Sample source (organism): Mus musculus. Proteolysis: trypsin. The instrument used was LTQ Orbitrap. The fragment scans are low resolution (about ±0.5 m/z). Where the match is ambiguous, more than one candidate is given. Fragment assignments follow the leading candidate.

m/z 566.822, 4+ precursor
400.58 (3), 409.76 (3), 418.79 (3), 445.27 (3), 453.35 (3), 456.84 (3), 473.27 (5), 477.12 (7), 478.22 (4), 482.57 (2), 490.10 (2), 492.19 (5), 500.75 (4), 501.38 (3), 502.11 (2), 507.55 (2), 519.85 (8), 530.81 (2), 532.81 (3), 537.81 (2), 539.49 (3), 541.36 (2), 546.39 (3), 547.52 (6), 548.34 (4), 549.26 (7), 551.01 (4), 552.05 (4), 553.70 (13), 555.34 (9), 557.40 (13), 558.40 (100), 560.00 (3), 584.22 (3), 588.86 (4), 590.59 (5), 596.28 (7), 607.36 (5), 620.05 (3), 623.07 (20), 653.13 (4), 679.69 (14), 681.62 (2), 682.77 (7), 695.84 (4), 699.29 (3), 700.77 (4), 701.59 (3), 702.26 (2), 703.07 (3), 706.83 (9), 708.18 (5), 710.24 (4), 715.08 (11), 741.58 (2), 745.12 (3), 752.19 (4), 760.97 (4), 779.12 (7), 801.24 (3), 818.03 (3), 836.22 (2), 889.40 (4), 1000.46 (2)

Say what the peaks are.
445.27 b4, 623.07 b11 2+, 679.69 b12 2+ +L, 715.08 b13 2+ +A, 553.70 b15 3+ +QT, 555.34 b5-H2O, 706.83 b19 3+ or b13-NH3 2+

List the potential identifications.
GLHHKILLANFLAQTEALM[+15.9949]K, 0.99

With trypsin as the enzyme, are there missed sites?
The sequence shows 1: after K5.

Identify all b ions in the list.
b4, b11, b12, b13 and b15.

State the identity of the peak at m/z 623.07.
m/z 623.07 is labelled b11 2+, which refers to the first 11 residues (GLHHKILLANF), charge 2+.

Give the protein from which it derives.
Glucose-6-phosphate isomerase (Gpi, P06745), residues 419 to 438 (other genes whose proteins hold it: 1).